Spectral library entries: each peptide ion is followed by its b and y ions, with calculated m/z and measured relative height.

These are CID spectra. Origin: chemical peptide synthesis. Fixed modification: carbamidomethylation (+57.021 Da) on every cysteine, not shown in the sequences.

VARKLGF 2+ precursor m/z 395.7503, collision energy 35
166.086 68 y1
171.113 13 b2
223.108 74 y2
228.158 2 b4^2
284.700 41 b5^2
310.698 10 y5^2
313.211 49 b6^2
327.214 16 b3
336.192 8 y3
346.216 71 y6^2
455.309 66 b4
464.287 17 y4
568.393 100 b5
620.388 28 y5
625.414 49 b6
691.425 32 y6

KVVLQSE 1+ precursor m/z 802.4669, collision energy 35
235.092 1 y2
327.239 24 b3
363.151 10 y3
440.323 89 b4
476.235 21 y4
568.382 100 b5
575.304 33 y5
655.414 88 b6
674.372 17 y6

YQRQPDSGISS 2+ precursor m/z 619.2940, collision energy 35
193.082 7 y2
292.129 10 b2
363.187 1 y4
438.204 1 b7^2
448.230 10 b3
450.219 7 y5
466.715 9 b8^2
523.257 100 b9^2
537.762 2 y10^2
566.773 83 b10^2
576.289 36 b4
662.299 28 y7
673.342 2 b5
788.369 21 b6
790.358 6 y8
875.401 11 b7
932.422 11 b8
946.459 26 y9
1045.506 47 b9

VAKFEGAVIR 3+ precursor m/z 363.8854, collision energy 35
171.113 9 b2
175.119 4 y1
194.139 8 y3^2
229.658 2 y4^2
258.169 3 y5^2
288.203 33 y2
299.208 1 b3
316.674 2 b6^2
352.192 12 b7^2
387.271 32 y3
401.727 5 b8^2
458.309 6 y4
460.272 54 y8^2
495.790 100 y9^2
515.330 10 y5
575.319 5 b5
632.340 3 b6
703.377 8 b7
791.441 4 y7

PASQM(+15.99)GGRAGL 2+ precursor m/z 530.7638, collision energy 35
169.097 18 b2
256.129 15 b3
260.160 3 y3
339.174 3 y7^2
384.188 18 b4
401.187 36 b8^2
403.203 3 y8^2
416.262 15 y4
436.706 36 b9^2
446.719 30 y9^2
465.217 45 b10^2
473.283 21 y5
482.237 9 y10^2
677.340 73 y7
801.367 6 b8
805.398 21 y8
892.431 100 y9
963.468 21 y10

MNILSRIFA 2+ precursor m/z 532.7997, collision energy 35
237.123 31 y2
246.091 39 b2
350.207 6 y3
358.200 6 b6^2
359.175 37 b3
410.258 7 y7^2
414.742 11 b7^2
467.279 11 y8^2
472.259 18 b4
488.276 100 b8^2
506.309 92 y4
559.291 6 b5
593.341 55 y5
706.425 96 y6
715.392 16 b6
819.509 46 y7
828.476 80 b7
933.552 8 y8
975.544 1 b8

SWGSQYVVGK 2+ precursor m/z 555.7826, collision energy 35
204.134 10 y2
274.119 36 b2
303.203 17 y3
331.140 3 b3
390.716 3 y7^2
402.271 8 y4
418.172 3 b4
419.227 5 y8^2
512.267 7 y9^2
546.231 71 b5
565.334 7 y5
693.393 5 y6
709.294 7 b6
780.425 8 y7
808.362 15 b7
837.446 100 y8
907.431 59 b8
964.452 2 b9

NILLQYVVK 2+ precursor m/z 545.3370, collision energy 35
228.134 29 b2
246.181 3 y2
341.218 23 b3
345.250 1 y3
431.773 3 y7^2
454.302 9 b4
488.315 4 y8^2
508.313 6 y4
582.361 3 b5
636.372 16 y5
745.424 1 b6
749.456 31 y6
844.493 5 b7
862.540 100 y7
943.561 5 b8

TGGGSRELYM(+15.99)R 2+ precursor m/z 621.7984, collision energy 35
175.119 4 y1
216.098 11 b3
258.630 14 b6^2
322.154 7 y2
379.693 4 b8^2
442.226 7 y6^2
461.225 4 b9^2
485.218 36 y3
514.253 11 y8^2
516.253 46 b6
534.743 100 b10^2
542.764 21 y9^2
571.275 25 y10^2
598.302 75 y4
645.295 96 b7
727.344 29 y5
758.379 57 b8
921.442 96 b9
1068.478 79 b10

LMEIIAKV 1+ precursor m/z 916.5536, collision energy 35
317.218 8 y3
374.174 53 b3
430.302 19 y4
487.258 76 b4
543.386 24 y5
600.343 58 b5
671.380 98 b6
672.429 41 y6
799.475 100 b7
803.470 7 y7